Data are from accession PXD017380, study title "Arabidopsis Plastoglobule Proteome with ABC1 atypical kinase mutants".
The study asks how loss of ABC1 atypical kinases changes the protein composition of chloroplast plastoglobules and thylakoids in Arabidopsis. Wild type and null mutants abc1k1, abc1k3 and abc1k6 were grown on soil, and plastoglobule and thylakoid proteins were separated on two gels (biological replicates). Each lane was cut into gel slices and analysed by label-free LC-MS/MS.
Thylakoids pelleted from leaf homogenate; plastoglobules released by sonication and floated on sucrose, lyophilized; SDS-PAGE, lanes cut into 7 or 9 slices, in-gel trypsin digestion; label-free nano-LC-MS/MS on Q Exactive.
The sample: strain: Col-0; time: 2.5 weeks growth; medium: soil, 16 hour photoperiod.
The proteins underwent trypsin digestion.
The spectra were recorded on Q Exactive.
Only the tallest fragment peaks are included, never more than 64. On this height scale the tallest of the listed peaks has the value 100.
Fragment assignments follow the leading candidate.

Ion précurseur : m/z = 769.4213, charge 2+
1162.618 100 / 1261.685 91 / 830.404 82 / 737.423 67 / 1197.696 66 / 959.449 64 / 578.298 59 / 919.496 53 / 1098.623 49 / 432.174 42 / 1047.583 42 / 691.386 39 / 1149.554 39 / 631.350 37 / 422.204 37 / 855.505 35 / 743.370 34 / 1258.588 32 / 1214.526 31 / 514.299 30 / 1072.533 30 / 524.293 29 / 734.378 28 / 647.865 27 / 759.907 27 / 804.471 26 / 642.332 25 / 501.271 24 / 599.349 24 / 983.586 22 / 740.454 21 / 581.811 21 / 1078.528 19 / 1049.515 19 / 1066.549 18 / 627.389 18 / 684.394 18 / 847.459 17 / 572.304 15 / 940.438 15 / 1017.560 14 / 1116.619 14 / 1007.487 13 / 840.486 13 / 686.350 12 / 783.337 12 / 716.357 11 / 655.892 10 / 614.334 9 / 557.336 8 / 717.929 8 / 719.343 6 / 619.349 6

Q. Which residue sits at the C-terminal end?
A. That is lysine (K).

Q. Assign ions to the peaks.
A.
- 422.204: y3
- 514.299: y5-CH4SO
- 524.293: y9 2+
- 578.298: y5
- 581.811: y10 2+
- 599.349: y11-CH4SO 2+
- 619.349: b5
- 631.350: y11 2+
- 691.386: y6
- 716.357: b6-H2O
- 734.378: b6
- 737.423: parent-CH4SO 2+
- 804.471: y7
- 847.459: b7
- 919.496: y8
- 983.586: y9-CH4SO
- 1017.560: b9
- 1047.583: y9
- 1098.623: b10-H2O
- 1116.619: b10
- 1162.618: y10
- 1261.685: y11

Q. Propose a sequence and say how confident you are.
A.
1. YIVDKDLLGVM(+15.99)QK | 0.99